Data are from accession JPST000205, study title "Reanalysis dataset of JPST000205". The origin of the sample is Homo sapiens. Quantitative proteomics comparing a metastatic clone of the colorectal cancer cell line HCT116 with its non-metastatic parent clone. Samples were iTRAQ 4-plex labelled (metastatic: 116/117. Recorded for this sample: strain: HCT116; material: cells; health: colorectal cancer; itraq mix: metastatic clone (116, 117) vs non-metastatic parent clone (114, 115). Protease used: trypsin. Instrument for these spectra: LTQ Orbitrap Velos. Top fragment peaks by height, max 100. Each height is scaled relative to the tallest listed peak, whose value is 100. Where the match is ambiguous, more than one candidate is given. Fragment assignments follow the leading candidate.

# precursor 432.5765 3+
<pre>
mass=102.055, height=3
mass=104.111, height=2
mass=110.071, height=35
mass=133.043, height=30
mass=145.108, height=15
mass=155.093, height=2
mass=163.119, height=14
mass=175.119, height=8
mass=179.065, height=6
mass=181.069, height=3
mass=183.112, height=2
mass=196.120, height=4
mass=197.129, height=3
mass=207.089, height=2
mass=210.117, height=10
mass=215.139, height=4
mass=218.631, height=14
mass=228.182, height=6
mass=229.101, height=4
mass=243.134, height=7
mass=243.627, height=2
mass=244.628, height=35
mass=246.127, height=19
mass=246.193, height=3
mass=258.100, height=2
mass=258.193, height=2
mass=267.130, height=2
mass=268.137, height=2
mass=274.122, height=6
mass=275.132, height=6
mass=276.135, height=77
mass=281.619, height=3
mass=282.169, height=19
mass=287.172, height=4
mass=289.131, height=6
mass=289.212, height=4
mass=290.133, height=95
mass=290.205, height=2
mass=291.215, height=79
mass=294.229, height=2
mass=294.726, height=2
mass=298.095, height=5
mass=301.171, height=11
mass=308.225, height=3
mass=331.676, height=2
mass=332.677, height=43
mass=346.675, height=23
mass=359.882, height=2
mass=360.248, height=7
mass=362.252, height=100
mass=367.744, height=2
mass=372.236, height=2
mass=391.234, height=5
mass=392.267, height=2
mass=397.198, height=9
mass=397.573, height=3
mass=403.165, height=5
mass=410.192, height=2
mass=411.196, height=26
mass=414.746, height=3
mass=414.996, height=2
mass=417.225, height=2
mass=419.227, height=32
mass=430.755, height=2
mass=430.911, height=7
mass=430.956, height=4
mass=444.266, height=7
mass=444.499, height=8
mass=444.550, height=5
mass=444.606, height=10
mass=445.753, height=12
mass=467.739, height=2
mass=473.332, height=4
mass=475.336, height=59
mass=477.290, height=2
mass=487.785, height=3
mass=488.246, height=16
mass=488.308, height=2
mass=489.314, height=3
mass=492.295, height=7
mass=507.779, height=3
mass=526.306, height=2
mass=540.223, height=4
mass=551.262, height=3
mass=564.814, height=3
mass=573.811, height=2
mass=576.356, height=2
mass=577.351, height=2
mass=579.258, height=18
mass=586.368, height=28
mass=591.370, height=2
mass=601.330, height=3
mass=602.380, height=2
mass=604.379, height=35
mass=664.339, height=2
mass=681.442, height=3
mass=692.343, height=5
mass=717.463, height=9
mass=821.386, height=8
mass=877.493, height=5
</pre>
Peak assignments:
y1	291.215
y2	362.252
y3	475.336
y4	604.379
y5	717.463
y6	877.493
y7^2	507.779
b1	282.169
b2	419.227
b2^2	210.117
b3	579.258
b3^2	290.133
b4	692.343
b4^2	346.675
b5	821.386
b5^2	411.196
b6^2	467.739
y4-H2O	586.368
a2	391.234
a3	551.262
a4	664.339
internal-LE-CO	215.139
internal-LE	243.134
internal-C(+57.02)L-CO	246.127
internal-C(+57.02)L	274.122
internal-HC(+57.02)	298.095
internal-C(+57.02)LE	403.165
internal-HC(+57.02)LE	540.223
immonium E	102.055
immonium H	110.071
immonium C(cam)	133.043
cleaved tag	145.108
Matches:
1. (+144.10)-HHC(+57.02)LELAK(+144.10) - firm, 99%
Mods: an iTRAQ 4-plex tag on the N-terminus, carbamidomethylation on C3 and an iTRAQ 4-plex tag on K8; Formula: C51[13C]6H94N16[15N]2O14S; Calculated monoisotopic mass: 1294.7060 Da; Precursor error: +1.3 ppm; Backbone bonds with an ion: 7 of 7; Protein match: Nuclear pore complex protein Nup107 (NUP107, P57740); Protein positions: 619-626; Neutral mass: 1294.708 Da; Stretches of unproven order: none